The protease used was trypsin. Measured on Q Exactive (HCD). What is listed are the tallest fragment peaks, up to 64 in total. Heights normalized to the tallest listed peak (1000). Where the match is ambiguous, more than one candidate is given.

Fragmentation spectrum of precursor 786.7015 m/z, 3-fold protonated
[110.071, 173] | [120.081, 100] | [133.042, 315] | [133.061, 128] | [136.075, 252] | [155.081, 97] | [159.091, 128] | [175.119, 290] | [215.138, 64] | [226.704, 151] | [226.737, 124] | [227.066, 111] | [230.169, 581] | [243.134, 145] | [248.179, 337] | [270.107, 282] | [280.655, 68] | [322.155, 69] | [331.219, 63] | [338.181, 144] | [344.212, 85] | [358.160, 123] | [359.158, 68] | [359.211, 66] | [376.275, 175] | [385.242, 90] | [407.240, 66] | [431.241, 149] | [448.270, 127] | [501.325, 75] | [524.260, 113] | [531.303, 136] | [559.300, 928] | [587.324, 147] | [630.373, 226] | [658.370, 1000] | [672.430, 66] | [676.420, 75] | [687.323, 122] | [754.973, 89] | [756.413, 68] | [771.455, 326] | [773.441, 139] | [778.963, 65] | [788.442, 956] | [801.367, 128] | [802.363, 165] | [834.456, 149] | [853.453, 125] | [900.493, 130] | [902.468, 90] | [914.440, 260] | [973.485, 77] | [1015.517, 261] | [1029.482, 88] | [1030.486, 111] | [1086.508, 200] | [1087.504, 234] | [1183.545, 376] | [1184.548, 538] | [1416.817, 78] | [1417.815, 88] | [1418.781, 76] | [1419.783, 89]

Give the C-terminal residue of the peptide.
Residue: arginine (R).

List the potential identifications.
1. [+229.1629]-NSQVLEDC[+57.0215]PGDLNYWYR, probability 99%

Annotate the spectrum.
658.370: b4, 559.300: b3, 230.169: intact tag, 1184.548: y9 iso1, 1183.545: y9, 771.455: b5, 133.042: imm(C(cam)), 175.119: y1, 270.107: internal PGD, 1015.517: b7, 914.440: y6, 136.075: imm(Y), 1087.504: y8 iso1, 630.373: a4, 1086.508: y8, 431.241: b2, 243.134: internal LE, 338.181: y2, 531.303: a3, 900.493: b6, 159.091: imm(W), 801.367: y5, 358.160: internal LED, 687.323: y4, 524.260: y3, 1030.486: y7 iso1, 155.081: internal PG, 1029.482: y7, 344.212: b1, 215.138: internal LE-CO